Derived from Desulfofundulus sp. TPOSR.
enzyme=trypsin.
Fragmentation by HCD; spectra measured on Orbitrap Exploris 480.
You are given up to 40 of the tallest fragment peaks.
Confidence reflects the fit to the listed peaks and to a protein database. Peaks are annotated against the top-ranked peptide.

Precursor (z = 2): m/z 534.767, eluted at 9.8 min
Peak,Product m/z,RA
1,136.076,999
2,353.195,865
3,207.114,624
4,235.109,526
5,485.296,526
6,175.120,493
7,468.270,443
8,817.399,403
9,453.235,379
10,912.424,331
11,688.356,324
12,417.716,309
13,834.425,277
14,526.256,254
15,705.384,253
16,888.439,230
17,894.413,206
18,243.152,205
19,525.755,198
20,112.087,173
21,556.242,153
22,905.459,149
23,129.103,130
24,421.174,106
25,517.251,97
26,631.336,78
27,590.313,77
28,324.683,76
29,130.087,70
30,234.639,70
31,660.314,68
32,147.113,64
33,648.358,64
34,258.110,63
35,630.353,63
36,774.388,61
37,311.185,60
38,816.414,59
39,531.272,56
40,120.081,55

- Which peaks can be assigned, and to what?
  imm. R-NH3 112.09
imm. Y 136.08
y1 175.12
a2 207.11
y4-NH3 2+ 234.64
b2 235.11
y4 2+ 243.15
int. AEG 258.11
int. PGR 311.19
y5 2+ 324.68
y6 2+ 353.20
y7 2+ 417.72
b4 421.17
y8 2+ 453.24
y4-NH3 468.27
y4 485.30
parent-NH3 2+ 526.26
y5-NH3 631.34
y5 648.36
y6-NH3 688.36
y6 705.38
y7-H2O 816.41
y7-NH3 817.40
y7 834.43
y8-NH3 888.44
b8 894.41
y8 905.46

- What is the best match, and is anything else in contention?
    YAEGYPGRR (prob. 99%)

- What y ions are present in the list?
  y1, y4, y5, y6, y7 and y8.

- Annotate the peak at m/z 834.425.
  mz=834.425; ion=y7; description=the last 7 residues (EGYPGRR), charge 1+

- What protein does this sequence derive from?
  2-methylserine hydroxymethyltransferase (mshmt, A0A6N7INZ2, Desulfofundulus thermobenzoicus), residues 49 to 57; it is shared, with other genes numbering 2.